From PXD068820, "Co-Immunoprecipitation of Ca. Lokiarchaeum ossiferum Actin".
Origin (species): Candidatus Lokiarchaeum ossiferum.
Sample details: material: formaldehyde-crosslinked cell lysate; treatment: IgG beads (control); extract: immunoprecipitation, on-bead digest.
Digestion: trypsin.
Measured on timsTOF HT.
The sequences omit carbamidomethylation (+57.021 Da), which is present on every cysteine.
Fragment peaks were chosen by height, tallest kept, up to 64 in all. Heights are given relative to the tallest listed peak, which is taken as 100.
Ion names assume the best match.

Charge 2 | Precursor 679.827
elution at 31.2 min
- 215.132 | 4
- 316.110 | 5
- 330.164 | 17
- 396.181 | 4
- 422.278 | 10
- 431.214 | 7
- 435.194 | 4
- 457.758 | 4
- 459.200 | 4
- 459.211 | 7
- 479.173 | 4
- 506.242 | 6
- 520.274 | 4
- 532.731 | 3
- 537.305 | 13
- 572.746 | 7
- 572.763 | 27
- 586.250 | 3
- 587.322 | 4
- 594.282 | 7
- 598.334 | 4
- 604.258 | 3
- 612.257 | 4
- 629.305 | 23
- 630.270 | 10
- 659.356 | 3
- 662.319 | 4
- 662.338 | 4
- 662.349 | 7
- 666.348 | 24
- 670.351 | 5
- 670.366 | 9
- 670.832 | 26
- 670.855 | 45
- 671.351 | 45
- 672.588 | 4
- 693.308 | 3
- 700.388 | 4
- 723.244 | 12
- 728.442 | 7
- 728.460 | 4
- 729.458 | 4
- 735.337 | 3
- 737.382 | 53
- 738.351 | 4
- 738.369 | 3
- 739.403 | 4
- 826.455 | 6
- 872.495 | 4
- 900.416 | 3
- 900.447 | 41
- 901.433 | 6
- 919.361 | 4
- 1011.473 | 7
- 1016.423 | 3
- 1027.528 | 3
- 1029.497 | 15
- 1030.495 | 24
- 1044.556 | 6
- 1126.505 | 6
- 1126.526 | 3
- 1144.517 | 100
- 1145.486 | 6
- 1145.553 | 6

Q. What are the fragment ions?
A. 422.28 is y3 +FKK | 537.31 is y4 +D | 666.35 is y5 +E | 737.38 is y6 +A | 900.45 is y7 +Y | 1029.50 is y8 +E | 1144.52 is y9 +D | 572.76 is y9++ | 629.31 is y10++ +I | 330.16 is b3 +TID | 459.21 is b4 +E | 693.31 is b6 +YA | 520.27 is y4-NH3 | 1011.47 is y8-H2O | 506.24 is y8-H2O++ | 1126.51 is y9-H2O | 604.26 is b5-H2O | 919.36 is b8-H2O | 431.21 is a4 | 670.83 is p-H2O++

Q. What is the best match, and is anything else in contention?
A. TIDEYAEDFKK (99%)

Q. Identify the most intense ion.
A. Ion y9 is the peak at m/z 1144.517: the last 9 residues (DEYAEDFKK), charge 1+.

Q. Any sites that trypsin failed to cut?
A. 1 missed: after K10.